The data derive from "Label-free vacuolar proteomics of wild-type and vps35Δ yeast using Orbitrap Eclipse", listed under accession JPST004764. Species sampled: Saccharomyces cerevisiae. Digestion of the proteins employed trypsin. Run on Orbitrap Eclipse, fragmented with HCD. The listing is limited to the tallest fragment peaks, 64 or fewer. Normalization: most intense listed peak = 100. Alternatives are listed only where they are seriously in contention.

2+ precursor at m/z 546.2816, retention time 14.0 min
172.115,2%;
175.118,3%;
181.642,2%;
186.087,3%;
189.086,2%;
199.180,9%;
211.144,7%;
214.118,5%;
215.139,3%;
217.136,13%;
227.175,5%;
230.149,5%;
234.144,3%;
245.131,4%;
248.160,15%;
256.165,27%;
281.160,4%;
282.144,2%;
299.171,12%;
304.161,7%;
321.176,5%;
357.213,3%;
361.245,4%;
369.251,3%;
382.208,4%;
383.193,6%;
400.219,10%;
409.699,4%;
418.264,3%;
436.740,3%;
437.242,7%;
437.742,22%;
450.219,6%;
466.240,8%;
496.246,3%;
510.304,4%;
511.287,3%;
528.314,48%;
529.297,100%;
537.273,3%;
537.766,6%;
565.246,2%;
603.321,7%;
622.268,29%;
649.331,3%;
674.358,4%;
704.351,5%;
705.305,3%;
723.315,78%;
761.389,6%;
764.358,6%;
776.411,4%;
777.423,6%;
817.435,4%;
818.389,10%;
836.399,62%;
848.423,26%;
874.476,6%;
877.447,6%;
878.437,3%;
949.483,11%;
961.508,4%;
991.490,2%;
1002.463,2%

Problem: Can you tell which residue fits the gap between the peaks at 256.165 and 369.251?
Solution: The gap equals 113.086 and corresponds to leucine or isoleucine (L/I), which has a residue mass of 113.084.

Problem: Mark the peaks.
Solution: 723.315 -> y7, 836.399 -> y8, 622.268 -> y6, 256.165 -> b3, 949.483 -> y9, 818.389 -> y8-H2O, 466.240 -> y9-H2O^2, 537.766 -> parent-NH3^2, 450.219 -> y4, 321.176 -> y3, 409.699 -> y8-H2O^2, 705.305 -> y7-H2O, 234.144 -> y2, 537.273 -> parent-H2O^2, 369.251 -> b4, 565.246 -> y5

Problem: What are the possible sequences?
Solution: AAILTGDESSK [0.99]

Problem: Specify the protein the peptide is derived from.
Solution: Heat shock protein SSA1 (SSA1, P10591), residues 374 to 384 (shared; other genes: 1).

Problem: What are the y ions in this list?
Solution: y2, y3, y4, y5, y6, y7, y8 and y9.

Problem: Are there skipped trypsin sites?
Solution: No.

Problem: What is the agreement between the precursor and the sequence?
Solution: Since the calculated m/z is 546.2826, the error works out to -1.8 ppm.